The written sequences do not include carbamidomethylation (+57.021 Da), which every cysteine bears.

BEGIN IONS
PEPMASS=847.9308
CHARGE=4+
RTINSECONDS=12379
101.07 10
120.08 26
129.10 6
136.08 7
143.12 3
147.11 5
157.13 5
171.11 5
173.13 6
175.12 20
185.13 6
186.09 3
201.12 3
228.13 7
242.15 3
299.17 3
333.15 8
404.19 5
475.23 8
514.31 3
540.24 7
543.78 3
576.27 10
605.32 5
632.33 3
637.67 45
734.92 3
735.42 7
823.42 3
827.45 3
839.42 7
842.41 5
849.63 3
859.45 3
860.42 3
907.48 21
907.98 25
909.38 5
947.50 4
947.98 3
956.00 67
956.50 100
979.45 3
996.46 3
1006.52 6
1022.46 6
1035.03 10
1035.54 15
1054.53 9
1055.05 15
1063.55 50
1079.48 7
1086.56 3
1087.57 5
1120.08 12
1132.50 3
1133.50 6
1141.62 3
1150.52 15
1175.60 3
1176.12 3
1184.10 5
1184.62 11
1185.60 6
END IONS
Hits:
1. FGQAATM[Oxidation]EGIGAIGGTPPAFNRAAPGAEFAPNKR [99%]
Modifications: oxidation on M7
Error: +4.7 ppm
Intensity explained: 85%
Bonds covered: 17 of 33
Protein: Non-POU domain-containing octamer-binding protein (NONO, Q15233)
Protein positions: 435-468
Neutral mass: 3387.694 Da
Residues the ladder does not order: F1-Q3, M7-G9, P18-A19, F20-A24, P25-A30, P31-K33
Matched peaks: 101.07 = imm(Q), 120.08 = imm(F), 143.12 = internal GI-CO, 157.13 = internal AI-CO, 171.11 = internal GI, 175.12 = y1, 185.13 = internal AI, 186.09 = internal GQ, 228.13 = internal GIG, 242.15 = internal IGA, 299.17 = internal GIGA, 333.15 = b3, 404.19 = b4, 475.23 = b5, 514.31 = y4, 543.78 = y10++, 576.27 = b6, 605.32 = y17+++, 637.67 = y18+++, 823.42 = y15++, 827.45 = y25+++, 907.48 = y17++, 907.98 = y17++ M+1, 909.38 = b9, 947.50 = y18-NH3++, 956.00 = y18++, 956.50 = y18++ M+1, 1006.52 = y19++, 1022.46 = b10, 1035.03 = y20++, 1035.54 = y20++ M+1, 1054.53 = y21-H2O++, 1055.05 = y21-NH3++, 1063.55 = y21++, 1079.48 = b11, 1086.56 = y10, 1120.08 = y22++, 1132.50 = b12-H2O, 1133.50 = b12-NH3, 1150.52 = b12, 1175.60 = y24-NH3++, 1184.10 = y24++

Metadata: Source species: Homo sapiens. Recorded for this sample: material: formalin-fixed paraffin-embedded tumor tissue; clinical group: diffuse large B-cell lymphoma; mixed: patient tumor and super-SILAC cell line standard; extract: tryptic peptides, strong anion exchange fractionation. The peptides result from digestion with trypsin. Fragmentation by HCD.